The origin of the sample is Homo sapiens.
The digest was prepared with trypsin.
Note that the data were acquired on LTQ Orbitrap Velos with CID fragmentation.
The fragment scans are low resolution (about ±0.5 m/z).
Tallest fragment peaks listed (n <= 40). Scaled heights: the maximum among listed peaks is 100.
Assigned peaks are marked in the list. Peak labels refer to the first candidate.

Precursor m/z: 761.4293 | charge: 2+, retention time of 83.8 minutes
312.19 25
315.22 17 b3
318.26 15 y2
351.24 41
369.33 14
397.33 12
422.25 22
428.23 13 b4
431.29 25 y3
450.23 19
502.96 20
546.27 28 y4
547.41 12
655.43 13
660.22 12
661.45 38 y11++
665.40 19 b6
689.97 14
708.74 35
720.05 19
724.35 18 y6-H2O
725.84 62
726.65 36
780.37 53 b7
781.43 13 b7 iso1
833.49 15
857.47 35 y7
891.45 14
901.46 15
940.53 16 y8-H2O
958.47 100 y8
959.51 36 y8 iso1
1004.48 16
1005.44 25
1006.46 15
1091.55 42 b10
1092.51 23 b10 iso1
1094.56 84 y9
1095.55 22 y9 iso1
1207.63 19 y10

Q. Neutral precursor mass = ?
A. It is 1520.844 Da, since (m/z − 1.00728) × 2 gives that value.

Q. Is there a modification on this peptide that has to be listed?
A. Yes, this peptide carries a heavy SILAC label on K5 and a heavy SILAC label on K13.

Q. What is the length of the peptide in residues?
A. Residue count: 13.

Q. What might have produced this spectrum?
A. SLNIK[Label:13C(6)15N(2)]TDPVDIYK[Label:13C(6)15N(2)] (prob. 0.99)

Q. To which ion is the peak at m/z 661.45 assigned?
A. m/z 661.45 represents y11++, namely the last 11 residues (NIKTDPVDIYK), charge 2+.

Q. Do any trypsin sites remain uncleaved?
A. None.

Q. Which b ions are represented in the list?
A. b3, b4, b6, b7 and b10.

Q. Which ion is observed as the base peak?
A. The signal at m/z 958.47 is annotated y8: the last 8 residues (TDPVDIYK), charge 1+.